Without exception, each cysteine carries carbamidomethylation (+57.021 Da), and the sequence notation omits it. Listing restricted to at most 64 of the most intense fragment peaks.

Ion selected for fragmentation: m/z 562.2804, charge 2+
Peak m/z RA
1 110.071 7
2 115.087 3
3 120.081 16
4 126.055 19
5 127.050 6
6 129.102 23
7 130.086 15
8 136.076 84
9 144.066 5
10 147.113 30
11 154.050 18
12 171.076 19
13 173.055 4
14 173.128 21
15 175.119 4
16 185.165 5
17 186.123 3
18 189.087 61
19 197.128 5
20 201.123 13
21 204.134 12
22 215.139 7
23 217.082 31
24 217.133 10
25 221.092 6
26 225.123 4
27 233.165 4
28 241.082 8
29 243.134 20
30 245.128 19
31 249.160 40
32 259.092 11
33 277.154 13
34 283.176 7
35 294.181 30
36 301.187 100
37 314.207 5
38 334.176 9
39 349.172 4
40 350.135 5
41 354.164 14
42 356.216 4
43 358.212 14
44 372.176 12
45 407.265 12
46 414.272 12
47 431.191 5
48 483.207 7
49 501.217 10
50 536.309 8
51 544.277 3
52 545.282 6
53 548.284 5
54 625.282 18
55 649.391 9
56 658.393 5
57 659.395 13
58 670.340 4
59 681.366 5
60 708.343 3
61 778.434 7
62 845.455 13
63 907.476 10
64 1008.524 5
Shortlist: {"SEEELEIFK": 0.99}
Modified residues: none
Error: +1.6 ppm
Share of listed intensity explained: 33%
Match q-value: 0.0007
Neutral mass: 1122.546 Da
Order not fixed by the main ion series: S1-E2
Labelled peaks: 120.08 [imm(F)]; 129.10 [y1-H2O]; 130.09 [y1-NH3]; 147.11 [y1]; 189.09 [a2]; 217.08 [b2]; 277.15 [y2-NH3]; 294.18 [y2]; 354.16 [EEL-H2O internal]; 356.22 [LEI internal]; 372.18 [EEL internal]; 407.27 [y3]; 501.22 [EEEL internal]; 536.31 [y4]; 649.39 [y5]; 778.43 [y6]; 907.48 [y7]

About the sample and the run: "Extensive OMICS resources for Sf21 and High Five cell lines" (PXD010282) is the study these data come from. Species listed for the study: Spodoptera frugiperda and Trichoplusia ni. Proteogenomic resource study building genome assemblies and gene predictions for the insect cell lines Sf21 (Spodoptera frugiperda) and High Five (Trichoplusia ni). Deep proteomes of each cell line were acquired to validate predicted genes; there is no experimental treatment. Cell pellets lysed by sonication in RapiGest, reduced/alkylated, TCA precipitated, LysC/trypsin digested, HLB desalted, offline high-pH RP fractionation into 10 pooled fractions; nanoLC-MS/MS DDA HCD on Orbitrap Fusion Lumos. Digestion was done with trypsin. Where isotope peaks gave a fragment's charge, it was converted to its singly charged m/z.